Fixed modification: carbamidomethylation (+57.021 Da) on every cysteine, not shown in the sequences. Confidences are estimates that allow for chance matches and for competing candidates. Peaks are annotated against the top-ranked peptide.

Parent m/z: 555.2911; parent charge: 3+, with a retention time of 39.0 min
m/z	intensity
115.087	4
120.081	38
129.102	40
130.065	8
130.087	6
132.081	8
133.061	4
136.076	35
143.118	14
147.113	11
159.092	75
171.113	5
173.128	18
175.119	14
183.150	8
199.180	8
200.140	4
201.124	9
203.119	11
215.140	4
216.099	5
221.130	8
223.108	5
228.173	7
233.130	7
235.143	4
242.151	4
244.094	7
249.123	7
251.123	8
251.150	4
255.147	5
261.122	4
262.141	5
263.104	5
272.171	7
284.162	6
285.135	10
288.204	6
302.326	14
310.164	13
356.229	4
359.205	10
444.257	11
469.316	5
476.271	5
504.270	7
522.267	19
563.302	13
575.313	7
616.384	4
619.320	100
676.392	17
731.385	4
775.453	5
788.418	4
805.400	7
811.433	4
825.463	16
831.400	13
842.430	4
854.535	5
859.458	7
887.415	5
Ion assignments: 175.12 -> y1 | 272.17 -> y2 | 359.21 -> y3 | 522.27 -> y4 | 619.32 -> y5 | 310.16 -> y5²⁺ | 805.40 -> y6 | 228.17 -> b2 | 356.23 -> b3 | 469.32 -> b4 | 616.38 -> b5 | 859.46 -> b7 | 255.15 -> y2-NH3 | 842.43 -> b7-NH3 | 216.10 -> int(DQ-CO) | 233.13 -> int(PY-CO) | 242.15 -> int(QI) | 244.09 -> int(DQ) | 261.12 -> int(PY) | 263.10 -> int(FD) | 120.08 -> immonium F | 136.08 -> immonium Y | 159.09 -> immonium W
Best hit: VKQIFDQWPYSPR
ID confidence: 99%
Lower-ranked matches: n/a
Chemical formula: C79H114N20O20
Calculated mass: 1662.8518 Da
Mass error: -0.2 ppm
Bond coverage: 10 of 12
Stretches of unproven order: V1-K2, D6-Q7

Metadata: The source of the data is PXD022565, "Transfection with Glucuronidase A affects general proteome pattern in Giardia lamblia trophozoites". Sampled organism(s): Giardia duodenalis assemblage B. Sample conditions: strain: WBC6; material: trophozoites; genotype: wild type (untransfected); medium: modified TYI-S-33. Digestion of the proteins employed trypsin. Mass spectrometer Q Exactive HF, fragmentation HCD.